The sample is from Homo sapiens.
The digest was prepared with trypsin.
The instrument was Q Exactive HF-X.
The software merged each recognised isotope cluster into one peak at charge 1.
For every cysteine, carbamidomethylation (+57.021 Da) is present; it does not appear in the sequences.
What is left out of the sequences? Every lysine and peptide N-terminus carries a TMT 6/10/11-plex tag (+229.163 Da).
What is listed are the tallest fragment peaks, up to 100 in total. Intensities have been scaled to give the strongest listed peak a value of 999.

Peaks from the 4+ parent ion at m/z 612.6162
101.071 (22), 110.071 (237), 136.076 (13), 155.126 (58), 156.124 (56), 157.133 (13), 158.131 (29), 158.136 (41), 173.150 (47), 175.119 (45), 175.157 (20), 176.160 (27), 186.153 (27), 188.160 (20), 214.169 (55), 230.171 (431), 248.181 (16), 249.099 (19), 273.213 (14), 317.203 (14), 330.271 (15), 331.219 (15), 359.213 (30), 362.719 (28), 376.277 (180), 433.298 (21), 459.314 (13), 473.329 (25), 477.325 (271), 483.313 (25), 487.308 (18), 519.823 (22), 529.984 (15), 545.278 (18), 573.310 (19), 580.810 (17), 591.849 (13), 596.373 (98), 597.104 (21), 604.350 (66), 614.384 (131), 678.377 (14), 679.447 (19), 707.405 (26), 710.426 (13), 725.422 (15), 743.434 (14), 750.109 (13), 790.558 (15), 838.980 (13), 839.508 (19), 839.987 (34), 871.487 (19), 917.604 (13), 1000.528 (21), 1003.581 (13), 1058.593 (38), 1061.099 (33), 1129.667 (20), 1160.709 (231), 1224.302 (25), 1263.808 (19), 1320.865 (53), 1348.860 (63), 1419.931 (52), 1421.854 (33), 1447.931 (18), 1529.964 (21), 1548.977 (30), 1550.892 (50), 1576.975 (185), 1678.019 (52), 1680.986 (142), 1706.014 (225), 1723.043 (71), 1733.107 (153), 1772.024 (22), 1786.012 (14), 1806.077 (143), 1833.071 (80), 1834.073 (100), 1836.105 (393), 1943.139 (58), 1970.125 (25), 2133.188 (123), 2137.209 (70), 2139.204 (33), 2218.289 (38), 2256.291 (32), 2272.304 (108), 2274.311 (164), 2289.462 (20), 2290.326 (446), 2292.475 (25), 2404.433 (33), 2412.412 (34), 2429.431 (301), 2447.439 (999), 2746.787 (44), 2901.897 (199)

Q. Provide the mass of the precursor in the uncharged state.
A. The value is 2446.436 Da, the product of (m/z − 1.00728) and 4.

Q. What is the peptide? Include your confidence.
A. {"EQKKFVEEQHTK": 0.99}

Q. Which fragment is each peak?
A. {"101.071": "imm Q", "110.071": "imm H", "230.171": "whole tag", "331.219": "a1", "359.213": "b1", "362.719": "y4-H2O 2+", "376.277": "y1", "459.314": "y2-H2O", "477.325": "y2", "483.313": "b6 3+", "596.373": "y3-H2O", "614.384": "y3", "725.422": "y4-NH3", "871.487": "y5", "1000.528": "y6", "1320.865": "a5", "1348.860": "b5", "1419.931": "a6", "1447.931": "b6", "1548.977": "a7", "1576.975": "b7", "1678.019": "a8", "1706.014": "b8", "1806.077": "a9", "1834.073": "b9", "2447.439": "parent"}

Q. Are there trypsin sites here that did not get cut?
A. The missed-cleavage count is 2, with no cut after K3 and K4.

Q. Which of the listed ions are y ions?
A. y1, y2, y3, y5 and y6.